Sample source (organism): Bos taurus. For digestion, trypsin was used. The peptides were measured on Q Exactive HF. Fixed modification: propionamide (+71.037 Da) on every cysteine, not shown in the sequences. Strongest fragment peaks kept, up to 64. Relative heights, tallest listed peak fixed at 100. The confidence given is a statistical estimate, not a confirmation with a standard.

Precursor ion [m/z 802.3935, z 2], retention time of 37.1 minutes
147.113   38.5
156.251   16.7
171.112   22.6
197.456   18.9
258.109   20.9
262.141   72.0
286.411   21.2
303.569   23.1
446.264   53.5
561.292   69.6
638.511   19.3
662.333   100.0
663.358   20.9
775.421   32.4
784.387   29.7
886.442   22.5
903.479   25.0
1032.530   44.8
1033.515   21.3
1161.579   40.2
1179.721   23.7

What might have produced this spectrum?
LGGSQEEQITN[Deamidated]AIDK (very strong)

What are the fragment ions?
y1	147.113
b2	171.112
internal-QE	258.109
y2	262.141
y4	446.264
y5	561.292
y6	662.333
y7	775.421
y8-NH3	886.442
y8	903.479
y9	1032.530
y10	1161.579

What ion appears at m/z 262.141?
The annotation at m/z 262.141 is y2, which stands for the last 2 residues (DK), charge 1+.

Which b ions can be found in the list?
b2.